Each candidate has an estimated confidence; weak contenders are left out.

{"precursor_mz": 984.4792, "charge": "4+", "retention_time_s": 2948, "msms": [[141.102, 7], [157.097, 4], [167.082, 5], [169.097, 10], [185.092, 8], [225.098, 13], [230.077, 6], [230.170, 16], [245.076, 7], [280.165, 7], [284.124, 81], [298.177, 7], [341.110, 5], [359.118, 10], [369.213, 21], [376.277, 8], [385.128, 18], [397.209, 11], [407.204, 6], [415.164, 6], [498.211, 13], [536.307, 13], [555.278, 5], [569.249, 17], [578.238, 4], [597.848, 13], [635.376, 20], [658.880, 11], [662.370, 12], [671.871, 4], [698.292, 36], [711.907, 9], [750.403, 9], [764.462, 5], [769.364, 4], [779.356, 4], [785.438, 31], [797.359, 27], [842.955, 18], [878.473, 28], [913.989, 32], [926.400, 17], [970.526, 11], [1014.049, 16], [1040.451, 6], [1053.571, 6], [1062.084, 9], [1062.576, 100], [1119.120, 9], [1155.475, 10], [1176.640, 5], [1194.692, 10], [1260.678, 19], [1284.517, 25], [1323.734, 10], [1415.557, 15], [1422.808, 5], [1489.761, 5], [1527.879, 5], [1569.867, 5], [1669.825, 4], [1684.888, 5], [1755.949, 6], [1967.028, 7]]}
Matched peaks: y1 +K(+229.16) = 376.28, y2 +C(+57.02) = 536.31, y3 +V = 635.38, y4 +D = 750.40, y6 +SK(+229.16) = 1194.69, y6^2 = 597.85, y7 +E = 1323.73, y7^2 = 662.37, y8 +V = 1422.81, y8^2 = 711.91, y9 +F = 1569.87, y9^2 = 785.44, y10 +D = 1684.89, y10^2 = 842.96, y11 +A = 1755.95, y11^2 = 878.47, y12^2 +A = 913.99, y13^2 +L = 970.53, y14^2 +S = 1014.05, y15^2 +P = 1062.58, y16^2 +L = 1119.12, y17^2 +D = 1176.64, y19^2 +PA = 1260.68, b2 +SH = 225.10, b3 +C(+57.02) = 385.13, b4 +I = 498.21, b5 +A = 569.25, b6 +E = 698.29, b7 +V = 797.36, b8 +E = 926.40, b9 +N = 1040.45, b10 +D = 1155.48, b10^2 = 578.24, b11 +E = 1284.52, b12 +M = 1415.56, y15-H2O^2 = 1053.57, b7-H2O = 779.36, a7 = 769.36, internal PA-CO = 141.10, internal PS-CO = 157.10, internal PS-H2O = 167.08, internal PA = 169.10, internal PS = 185.09, internal ND = 230.08, internal DE = 245.08, internal LPS-H2O = 280.17, internal PAD = 284.12, internal LPS = 298.18, internal END-H2O = 341.11, internal END = 359.12, internal PSLA = 369.21, internal PADL = 397.21, internal MPAD = 415.16, internal PSLAAD = 555.28, whole tag = 230.17
Best hit: SHC(+57.02)IAEVENDEMPADLPSLAADFVESK(+229.16)DVC(+57.02)K(+229.16), 99%
Modified residues: carbamidomethylation on C3, a TMT 6/10/11-plex tag on K27, carbamidomethylation on C30 and a TMT 6/10/11-plex tag on K31
Formula: C162[13C]8H270N40[15N]2O58S3
Calculated mass: 3933.8840 Da
Precursor error: +0.9 ppm
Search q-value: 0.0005

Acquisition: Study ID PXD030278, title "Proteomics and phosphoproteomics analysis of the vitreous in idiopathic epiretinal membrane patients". The origin of the sample is Homo sapiens. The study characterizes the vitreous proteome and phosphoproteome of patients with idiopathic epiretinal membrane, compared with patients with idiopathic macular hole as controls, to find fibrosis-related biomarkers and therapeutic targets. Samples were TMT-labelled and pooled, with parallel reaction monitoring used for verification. Recorded for this sample: material: vitreous humor. The proteins had been digested by trypsin. Run on Orbitrap Exploris 480, fragmented with HCD.